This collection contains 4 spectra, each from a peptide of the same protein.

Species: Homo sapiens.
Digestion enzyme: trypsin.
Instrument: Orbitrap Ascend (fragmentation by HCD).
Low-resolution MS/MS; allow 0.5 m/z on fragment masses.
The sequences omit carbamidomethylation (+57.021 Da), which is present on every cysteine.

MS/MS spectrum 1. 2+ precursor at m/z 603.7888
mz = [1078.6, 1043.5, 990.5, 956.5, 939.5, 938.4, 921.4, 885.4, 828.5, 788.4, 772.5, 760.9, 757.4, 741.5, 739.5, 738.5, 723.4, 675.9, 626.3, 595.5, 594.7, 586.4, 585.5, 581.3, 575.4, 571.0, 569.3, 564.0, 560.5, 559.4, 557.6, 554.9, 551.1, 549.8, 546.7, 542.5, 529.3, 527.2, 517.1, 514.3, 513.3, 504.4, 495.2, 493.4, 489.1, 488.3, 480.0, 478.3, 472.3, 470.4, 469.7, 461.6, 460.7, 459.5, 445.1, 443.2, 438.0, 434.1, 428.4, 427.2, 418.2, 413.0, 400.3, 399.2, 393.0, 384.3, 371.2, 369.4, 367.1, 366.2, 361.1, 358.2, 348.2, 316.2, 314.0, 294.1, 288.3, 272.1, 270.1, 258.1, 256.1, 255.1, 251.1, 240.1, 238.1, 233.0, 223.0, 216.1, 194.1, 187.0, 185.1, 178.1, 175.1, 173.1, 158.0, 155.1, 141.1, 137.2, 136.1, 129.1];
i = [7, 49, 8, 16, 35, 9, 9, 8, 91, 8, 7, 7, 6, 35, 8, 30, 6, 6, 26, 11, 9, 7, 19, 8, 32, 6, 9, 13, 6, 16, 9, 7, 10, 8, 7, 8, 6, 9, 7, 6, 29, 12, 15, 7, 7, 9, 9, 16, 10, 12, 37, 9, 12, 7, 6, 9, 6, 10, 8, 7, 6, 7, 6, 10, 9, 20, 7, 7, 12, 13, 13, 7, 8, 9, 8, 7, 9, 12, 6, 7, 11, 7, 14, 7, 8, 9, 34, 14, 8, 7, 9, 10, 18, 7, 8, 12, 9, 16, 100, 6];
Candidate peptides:
1) YSQSDLEQTK(+8) (99%)
Identified fragments: y1 +K(+8) at 155.1, y2 +T at 256.1, y3 +Q at 384.3, y4 +E at 513.3, y5 +L at 626.3, y6 +D at 741.5, y6²⁺ at 371.2, y7 +S at 828.5, y8 +Q at 956.5, y9 +S at 1043.5, b2 +YS at 251.1, b5 +QSD at 581.3, y2-H2O at 238.1, y6-H2O at 723.4, y8-NH3 at 939.5, a2 at 223.0, prec-H2O²⁺ at 594.7, y4 M+1 at 514.3

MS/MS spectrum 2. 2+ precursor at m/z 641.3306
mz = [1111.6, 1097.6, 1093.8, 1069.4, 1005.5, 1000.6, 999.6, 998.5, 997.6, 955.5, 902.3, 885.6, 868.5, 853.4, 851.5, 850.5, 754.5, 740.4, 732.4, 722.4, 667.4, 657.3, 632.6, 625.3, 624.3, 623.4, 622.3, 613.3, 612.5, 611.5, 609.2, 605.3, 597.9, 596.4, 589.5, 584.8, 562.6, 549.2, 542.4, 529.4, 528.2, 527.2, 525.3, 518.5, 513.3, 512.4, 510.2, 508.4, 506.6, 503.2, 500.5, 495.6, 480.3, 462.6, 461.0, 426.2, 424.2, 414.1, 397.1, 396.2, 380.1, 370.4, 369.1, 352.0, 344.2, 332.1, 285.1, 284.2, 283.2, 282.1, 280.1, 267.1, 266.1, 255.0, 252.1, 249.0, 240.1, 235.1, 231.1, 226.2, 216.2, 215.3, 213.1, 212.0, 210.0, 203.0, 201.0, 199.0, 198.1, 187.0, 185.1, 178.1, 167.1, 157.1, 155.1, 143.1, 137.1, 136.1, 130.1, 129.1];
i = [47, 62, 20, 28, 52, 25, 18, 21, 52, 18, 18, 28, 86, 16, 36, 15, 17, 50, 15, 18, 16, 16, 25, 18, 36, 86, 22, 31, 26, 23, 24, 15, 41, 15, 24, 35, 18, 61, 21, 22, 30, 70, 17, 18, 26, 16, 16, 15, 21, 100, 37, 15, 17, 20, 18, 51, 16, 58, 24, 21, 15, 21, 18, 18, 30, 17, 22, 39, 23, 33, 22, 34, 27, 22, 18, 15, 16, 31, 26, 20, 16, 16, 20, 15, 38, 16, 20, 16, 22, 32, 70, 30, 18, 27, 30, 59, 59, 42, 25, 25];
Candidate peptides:
1) LYHNEVEIEK(+8) (99%)
Identified fragments: y1 +K(+8) at 155.1, y2 +E at 284.2, y6 at 754.5, y7 +N at 868.5, y8 +H at 1005.5, y8²⁺ at 503.2, y9²⁺ +Y at 584.8, b3 +LYH at 414.1, b5 +NE at 657.3, b7 +VE at 885.6, y1-H2O at 137.1, y2-H2O at 266.1, b3-H2O at 396.2, b4-H2O at 510.2, a2 at 249.0, prec-H2O²⁺ at 632.6, Y immonium at 136.1

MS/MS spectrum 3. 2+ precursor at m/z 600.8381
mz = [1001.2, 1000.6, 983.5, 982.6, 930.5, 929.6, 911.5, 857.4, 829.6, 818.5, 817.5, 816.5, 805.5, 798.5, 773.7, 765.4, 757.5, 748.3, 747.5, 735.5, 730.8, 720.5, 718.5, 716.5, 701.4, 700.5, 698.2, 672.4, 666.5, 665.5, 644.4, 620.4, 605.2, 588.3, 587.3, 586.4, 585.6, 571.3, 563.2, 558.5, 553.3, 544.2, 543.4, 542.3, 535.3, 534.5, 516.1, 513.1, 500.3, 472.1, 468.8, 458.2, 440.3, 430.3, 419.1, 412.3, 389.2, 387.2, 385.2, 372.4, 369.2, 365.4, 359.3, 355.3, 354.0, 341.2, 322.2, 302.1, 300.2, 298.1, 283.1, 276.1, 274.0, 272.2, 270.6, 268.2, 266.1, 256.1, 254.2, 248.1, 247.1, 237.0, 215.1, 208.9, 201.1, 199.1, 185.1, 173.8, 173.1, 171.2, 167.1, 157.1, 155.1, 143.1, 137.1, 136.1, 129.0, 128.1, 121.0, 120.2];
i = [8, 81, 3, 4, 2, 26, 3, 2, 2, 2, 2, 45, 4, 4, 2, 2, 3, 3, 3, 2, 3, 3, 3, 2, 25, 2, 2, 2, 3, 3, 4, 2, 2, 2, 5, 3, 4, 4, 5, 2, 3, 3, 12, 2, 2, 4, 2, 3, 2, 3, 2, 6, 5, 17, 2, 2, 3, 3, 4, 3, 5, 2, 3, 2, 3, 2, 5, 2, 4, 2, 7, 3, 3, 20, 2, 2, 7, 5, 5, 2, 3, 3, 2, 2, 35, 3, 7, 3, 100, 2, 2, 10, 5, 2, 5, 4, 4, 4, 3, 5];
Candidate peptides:
1) TVALDGTLFQK(+8) (99%)
Identified fragments: y1 +K(+8) at 155.1, y2 +Q at 283.1, y3 +F at 430.3, y4 +L at 543.4, y5 +T at 644.4, y6 +G at 701.4, y7 +D at 816.5, y8 +L at 929.6, y9 +A at 1000.6, b2 +TV at 201.1, b3 +A at 272.2, b4 +L at 385.2, b5 +D at 500.3, y7-H2O at 798.5, y8-H2O at 911.5, y9-H2O at 982.6, b3-H2O at 254.2, a2 at 173.1, y4 M+1 at 544.2, y7 M+1 at 817.5, y8 M+1 at 930.5

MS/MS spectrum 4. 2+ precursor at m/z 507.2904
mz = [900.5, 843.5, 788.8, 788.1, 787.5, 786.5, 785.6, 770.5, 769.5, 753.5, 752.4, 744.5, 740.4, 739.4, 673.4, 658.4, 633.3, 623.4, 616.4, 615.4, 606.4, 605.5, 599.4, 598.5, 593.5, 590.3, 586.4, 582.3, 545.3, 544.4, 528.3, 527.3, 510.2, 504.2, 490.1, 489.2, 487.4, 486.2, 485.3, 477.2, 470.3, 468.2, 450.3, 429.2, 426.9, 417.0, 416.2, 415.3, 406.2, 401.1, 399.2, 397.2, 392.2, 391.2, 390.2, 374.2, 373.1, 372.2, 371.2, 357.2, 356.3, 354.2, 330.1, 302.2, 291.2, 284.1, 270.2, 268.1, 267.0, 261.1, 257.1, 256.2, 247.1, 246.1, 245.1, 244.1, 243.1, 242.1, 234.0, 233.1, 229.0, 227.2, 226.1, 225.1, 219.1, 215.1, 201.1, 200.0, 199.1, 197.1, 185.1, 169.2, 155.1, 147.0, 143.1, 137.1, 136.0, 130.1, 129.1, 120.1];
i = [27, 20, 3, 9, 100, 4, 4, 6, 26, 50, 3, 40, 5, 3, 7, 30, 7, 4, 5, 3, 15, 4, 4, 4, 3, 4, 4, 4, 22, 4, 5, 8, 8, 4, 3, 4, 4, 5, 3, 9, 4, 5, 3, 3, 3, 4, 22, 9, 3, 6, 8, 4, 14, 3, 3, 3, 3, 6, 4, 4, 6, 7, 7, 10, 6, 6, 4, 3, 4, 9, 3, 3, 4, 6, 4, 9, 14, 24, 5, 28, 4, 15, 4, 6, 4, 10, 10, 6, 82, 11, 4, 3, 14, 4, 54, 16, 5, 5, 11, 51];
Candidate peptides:
1) LIEIENFK(+8) (99%)
Identified fragments: y1 +K(+8) at 155.1, y2 +F at 302.2, y3 +N at 416.2, y4 +E at 545.3, y5 +I at 658.4, y6 +E at 787.5, y7 +I at 900.5, b2 +LI at 227.2, y1-H2O at 137.1, y3-NH3 at 399.2, y4-H2O at 527.3, y6-H2O at 769.5, a2 at 199.1, F immonium at 120.1, y3 M+1 at 417.0, y6-H2O M+1 at 770.5

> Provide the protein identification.
Structural maintenance of chromosomes protein 1A (SMC1A, Q14683).

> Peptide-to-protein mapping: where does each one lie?
LIEIENFK (6-13), LYHNEVEIEK (228-237), TVALDGTLFQK (638-648), YSQSDLEQTK (714-723).

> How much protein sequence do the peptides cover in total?
A total of 39 of 1233 residues (3%).